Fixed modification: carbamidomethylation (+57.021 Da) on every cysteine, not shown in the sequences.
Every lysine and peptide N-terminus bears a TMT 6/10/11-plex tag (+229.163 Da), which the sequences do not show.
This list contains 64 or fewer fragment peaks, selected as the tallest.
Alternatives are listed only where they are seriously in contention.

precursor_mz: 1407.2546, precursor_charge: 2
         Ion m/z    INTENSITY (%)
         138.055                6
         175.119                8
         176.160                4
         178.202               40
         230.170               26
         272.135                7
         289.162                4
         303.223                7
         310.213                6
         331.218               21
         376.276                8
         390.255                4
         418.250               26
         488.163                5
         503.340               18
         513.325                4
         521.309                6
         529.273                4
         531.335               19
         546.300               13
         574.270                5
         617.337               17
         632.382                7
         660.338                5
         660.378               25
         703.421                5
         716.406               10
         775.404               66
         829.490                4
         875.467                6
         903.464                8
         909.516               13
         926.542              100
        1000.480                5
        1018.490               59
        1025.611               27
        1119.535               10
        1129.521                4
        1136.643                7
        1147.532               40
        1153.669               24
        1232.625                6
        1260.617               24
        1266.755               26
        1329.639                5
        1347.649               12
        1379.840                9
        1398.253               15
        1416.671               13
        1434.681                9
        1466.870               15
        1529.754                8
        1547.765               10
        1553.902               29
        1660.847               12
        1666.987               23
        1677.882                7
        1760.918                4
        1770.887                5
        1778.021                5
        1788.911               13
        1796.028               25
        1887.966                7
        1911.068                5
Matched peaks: 175.12: y1, 289.16: y2, 546.30: y5, 617.34: y6, 716.41: y7, 829.49: y8, 926.54: y9, 1025.61: y10, 1153.67: y11, 1266.76: y12, 1379.84: y13, 1466.87: y14, 1553.90: y15, 1666.99: y16, 1796.03: y17, 1911.07: y18, 331.22: b1, 418.25: b2, 531.34: b3, 660.38: b4, 775.40: b5, 903.46: b6, 1018.49: b7, 1147.53: b8, 1260.62: b9, 1347.65: b10, 1434.68: b11, 1547.77: b12, 1660.85: b13, 1788.91: b14, 1887.97: b15, 272.14: y2-NH3, 529.27: y5-NH3, 909.52: y9-NH3, 1136.64: y11-NH3, 1778.02: y17-H2O, 513.33: b3-H2O, 1000.48: b7-H2O, 1129.52: b8-H2O, 1329.64: b10-H2O, 1416.67: b11-H2O, 1529.75: b12-H2O, 1770.89: b14-H2O, 303.22: a1, 390.26: a2, 503.34: a3, 632.38: a4, 875.47: a6, 1119.54: a8, 1232.63: a9, 1760.92: a14, 1398.25: precursor-H2O++, 310.21: int(VPL), 488.16: int(EDQD), 230.17: intact tag
Putative peptide: TSIEDQDELSSLLQVPLVAGTVNR
Est. probability: 99%
Modified residues: only the fixed ones
Chemical formula: C118[13C]4H206N31[15N]O43
Explained intensity: 91%
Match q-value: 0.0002
Organism: Mus musculus
Neutral mass: 2812.495 Da
Order taken from the database: G20-V22

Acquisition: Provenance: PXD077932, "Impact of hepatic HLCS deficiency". In terms of species, the sample is from Mus musculus. The sample: run type: fraction series; material: liver; genotype: Hlcs floxed; time: 24 h fasted; tmt mix: eGFP-injected control and iCre-injected Hlcs liver knockout; fraction: 4. The peptides result from digestion with trypsin. The instrument was Orbitrap Fusion Lumos, and the fragmentation method was HCD.